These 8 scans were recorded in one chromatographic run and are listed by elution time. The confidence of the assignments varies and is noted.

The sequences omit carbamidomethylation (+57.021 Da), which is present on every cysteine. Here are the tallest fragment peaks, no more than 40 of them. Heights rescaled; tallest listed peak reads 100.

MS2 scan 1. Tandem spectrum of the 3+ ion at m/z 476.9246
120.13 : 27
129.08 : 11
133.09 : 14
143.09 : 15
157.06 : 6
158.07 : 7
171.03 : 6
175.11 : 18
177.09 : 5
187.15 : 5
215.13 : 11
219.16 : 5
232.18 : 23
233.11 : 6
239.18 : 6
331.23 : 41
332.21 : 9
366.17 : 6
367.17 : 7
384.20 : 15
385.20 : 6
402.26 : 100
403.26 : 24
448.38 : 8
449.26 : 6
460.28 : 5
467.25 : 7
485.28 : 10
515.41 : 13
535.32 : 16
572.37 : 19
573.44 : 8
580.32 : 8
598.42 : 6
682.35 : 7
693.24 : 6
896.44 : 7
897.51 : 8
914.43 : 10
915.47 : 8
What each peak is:
- imm(F), 120.13
- y1-17, 158.07
- y1, 175.11
- y2-17, 215.13
- a2, 219.16
- y2, 232.18
- y3, 331.23
- b3-18, 366.17
- b3, 384.20
- y4, 402.26
- y4 M+1, 403.26
- b4-18, 467.25
- b4, 485.28
- y5, 515.41
- y6, 572.37
- y6 M+1, 573.44
- b5-18, 580.32
- b5, 598.42
- b9-18, 896.44
- b9-17, 897.51
- b9, 914.43
Putative peptide: FVHTLN[+0.9840]GSGLAVGR
Confidence: 90%
Mods: deamidation on N6; Precursor neutral mass: 1427.752 Da

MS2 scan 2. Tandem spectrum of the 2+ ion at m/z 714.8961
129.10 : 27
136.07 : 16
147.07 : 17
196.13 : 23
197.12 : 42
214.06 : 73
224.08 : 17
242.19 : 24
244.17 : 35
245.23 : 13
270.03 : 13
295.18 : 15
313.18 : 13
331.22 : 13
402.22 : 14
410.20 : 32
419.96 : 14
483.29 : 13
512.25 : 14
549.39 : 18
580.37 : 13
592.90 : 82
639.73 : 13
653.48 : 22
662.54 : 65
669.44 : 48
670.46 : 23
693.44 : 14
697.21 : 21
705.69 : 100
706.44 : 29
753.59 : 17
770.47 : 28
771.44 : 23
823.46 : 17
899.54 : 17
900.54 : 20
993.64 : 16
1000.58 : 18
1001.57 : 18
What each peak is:
- y1-18, 129.10
- y1, 147.07
- a2, 214.06
- b2-18, 224.08
- b2, 242.19
- b3-18, 295.18
- b3, 313.18
- y3, 331.22
- y4, 402.22
- b4-18, 410.20
- b5-17, 512.25
- y7, 669.44
- y7 M+1, 670.46
- precursor-18^2, 705.69
- y8, 770.47
- y9, 899.54
- y10, 1000.58
Putative peptide: QIADTETPVAAALK isolated at M+1
Confidence: 99%
Mods: none; Precursor neutral mass: 1427.778 Da (M+1 peak)

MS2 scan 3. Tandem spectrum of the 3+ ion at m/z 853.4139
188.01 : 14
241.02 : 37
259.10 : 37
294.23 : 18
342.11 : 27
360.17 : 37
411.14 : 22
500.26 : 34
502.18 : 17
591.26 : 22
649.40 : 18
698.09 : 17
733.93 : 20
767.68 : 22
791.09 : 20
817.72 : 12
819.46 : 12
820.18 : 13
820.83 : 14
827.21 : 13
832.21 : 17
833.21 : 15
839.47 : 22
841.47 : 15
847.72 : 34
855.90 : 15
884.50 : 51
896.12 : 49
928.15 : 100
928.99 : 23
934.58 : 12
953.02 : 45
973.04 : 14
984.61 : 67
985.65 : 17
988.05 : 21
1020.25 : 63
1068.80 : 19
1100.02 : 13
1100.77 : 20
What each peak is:
- b2, 188.01
- b3-18, 241.02
- b3, 259.10
- y2, 294.23
- b4-18, 342.11
- b4, 360.17
- b5-18, 502.18
- b6, 591.26
- y5, 649.40
- y12^2, 698.09
- y20^3, 733.93
- y21^3, 767.68
- y22^3, 791.09
- y7, 819.46
- y23^3, 820.18
- precursor-18^3, 847.72
- y15^2, 855.90
- y16^2, 884.50
- y17^2, 928.15
- y8, 934.58
- y18^2, 984.61
- y19^2, 1020.25
- y20^2, 1100.02
Putative peptide: [+43.0058]-GSATCALSGSNDKFGKDAVLELM[+15.9949]K
Confidence: 85%
Mods: carbamylation on the N-terminus and oxidation on M23; Precursor neutral mass: 2557.220 Da

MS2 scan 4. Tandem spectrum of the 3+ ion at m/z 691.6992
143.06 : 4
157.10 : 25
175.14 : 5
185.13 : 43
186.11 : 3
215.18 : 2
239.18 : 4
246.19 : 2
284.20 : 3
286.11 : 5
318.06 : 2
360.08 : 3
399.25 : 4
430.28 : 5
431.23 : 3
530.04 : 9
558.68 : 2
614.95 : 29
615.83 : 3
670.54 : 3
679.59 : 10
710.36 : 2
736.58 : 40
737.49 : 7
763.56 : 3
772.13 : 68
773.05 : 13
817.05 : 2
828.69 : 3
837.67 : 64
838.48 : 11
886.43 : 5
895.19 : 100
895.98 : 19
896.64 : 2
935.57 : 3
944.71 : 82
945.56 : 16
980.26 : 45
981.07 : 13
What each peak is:
- a2 or y1-18, 157.10
- y1, 175.14
- b2, 185.13
- y2, 246.19
- b3, 284.20
- b4, 399.25
- y4, 430.28
- y9^2, 530.04
- b12^2 or y11^2, 614.95
- y12^2, 679.59
- y13^2, 736.58
- y14^2, 772.13
- y15^2, 837.67
- y16^2, 895.19
- y17-18^2, 935.57
- y17^2, 944.71
- y8, 945.56
- y18^2, 980.26
Putative peptide: IAVDMANEGLITREEAIAR isolated at M+1
Confidence: 99%
Mods: none; Precursor neutral mass: 2072.076 Da (M+1 peak)

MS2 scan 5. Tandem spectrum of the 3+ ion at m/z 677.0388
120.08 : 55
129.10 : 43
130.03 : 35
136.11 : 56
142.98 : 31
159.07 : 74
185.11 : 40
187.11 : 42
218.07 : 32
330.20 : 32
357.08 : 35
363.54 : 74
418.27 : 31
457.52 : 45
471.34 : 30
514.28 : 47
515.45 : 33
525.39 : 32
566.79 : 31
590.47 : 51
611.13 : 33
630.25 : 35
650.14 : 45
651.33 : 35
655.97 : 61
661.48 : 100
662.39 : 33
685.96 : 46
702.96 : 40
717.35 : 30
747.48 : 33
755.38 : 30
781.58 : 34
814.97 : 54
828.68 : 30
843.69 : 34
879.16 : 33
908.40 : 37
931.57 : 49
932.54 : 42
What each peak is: nothing assigned
Putative peptide: none found
Precursor neutral mass: 2028.095 Da

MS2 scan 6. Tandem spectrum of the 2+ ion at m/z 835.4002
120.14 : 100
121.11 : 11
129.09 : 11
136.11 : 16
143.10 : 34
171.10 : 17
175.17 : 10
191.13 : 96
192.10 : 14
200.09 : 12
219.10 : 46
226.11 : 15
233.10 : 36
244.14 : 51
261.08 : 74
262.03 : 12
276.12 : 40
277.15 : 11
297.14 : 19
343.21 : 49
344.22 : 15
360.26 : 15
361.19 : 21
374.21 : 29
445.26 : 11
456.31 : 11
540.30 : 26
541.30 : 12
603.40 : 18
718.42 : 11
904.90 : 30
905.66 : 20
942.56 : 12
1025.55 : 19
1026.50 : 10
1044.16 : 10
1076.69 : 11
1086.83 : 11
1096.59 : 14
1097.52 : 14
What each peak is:
- imm(F), 120.14
- y1, 175.17
- a2, 233.10
- b2, 261.08
- y3, 343.21
- b3, 374.21
- b4, 445.26
- y4, 456.31
- y5, 603.40
- y6, 718.42
- y8, 1025.55
- y8 M+1, 1026.50
- y9, 1096.59
Putative peptide: MELAQACFDFLPAR isolated at M+1
Confidence: 99%
Mods: only the fixed ones; Precursor neutral mass: 1668.786 Da (M+1 peak)

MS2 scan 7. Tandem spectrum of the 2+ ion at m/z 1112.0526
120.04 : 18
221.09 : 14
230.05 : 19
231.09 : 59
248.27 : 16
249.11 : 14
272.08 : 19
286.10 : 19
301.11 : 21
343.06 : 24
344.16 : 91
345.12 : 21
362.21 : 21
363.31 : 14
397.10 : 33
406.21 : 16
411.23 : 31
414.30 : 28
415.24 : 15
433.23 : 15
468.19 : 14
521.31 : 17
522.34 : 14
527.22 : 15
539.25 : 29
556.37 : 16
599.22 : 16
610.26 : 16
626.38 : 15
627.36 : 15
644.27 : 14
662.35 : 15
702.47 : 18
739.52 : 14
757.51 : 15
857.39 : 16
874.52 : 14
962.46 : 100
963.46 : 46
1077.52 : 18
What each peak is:
- a2, 221.09
- b2-18, 231.09
- y2, 248.27
- b2, 249.11
- b3-18, 344.16
- b3, 362.21
- y3, 411.23
- b4, 433.23
- y4-18, 521.31
- y4, 539.25
- b6-18, 644.27
- b6, 662.35
- y5, 702.47
- b7-18, 757.51
- b8-17, 857.39
- b8, 874.52
- y7, 962.46
- y7 M+1, 963.46
- y8, 1077.52
Putative peptide: FTLADNLVLSADPYYQYTK isolated at M+1
Confidence: 99%
Mods: none; Precursor neutral mass: 2222.091 Da (M+1 peak)

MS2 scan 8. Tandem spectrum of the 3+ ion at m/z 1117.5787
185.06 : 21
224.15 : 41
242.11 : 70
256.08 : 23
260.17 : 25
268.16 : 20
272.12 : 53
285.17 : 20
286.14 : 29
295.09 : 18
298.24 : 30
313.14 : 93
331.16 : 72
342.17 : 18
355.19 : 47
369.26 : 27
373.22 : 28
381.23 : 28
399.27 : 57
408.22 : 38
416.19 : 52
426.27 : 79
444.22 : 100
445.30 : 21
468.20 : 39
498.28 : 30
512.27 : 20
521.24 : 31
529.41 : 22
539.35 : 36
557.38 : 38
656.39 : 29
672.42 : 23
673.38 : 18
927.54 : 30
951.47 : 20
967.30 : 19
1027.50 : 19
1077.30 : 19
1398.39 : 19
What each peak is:
- b3-18, 242.11
- b3, 260.17
- y2, 272.12
- y5^2, 285.17
- b4-18, 313.14
- b4, 331.16
- b5-18, 426.27
- b5, 444.22
- b5 M+1, 445.30
- y4, 498.28
- a6, 529.41
- b6-18, 539.35
- b6, 557.38
- y6, 656.39
- b7, 672.42
- y9, 927.54
- b10-18, 951.47
- y19^2, 1027.50
- y20^2, 1077.30
Putative peptide: ASTALLDPVTVEVYGSHMPLNQVATVSAPEPR isolated at M+1
Confidence: 90%
Mods: none; Precursor neutral mass: 3349.714 Da (M+1 peak)

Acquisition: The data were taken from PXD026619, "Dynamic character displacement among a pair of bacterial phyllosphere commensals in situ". Organisms in this study: Rhizobium sp. Leaf68 and Sphingomonas sp. Leaf257. The digestion used trypsin. The peptide ions were fragmented by HCD; the mass spectrometer was Orbitrap Fusion. Fragment tolerance: 0.5 m/z.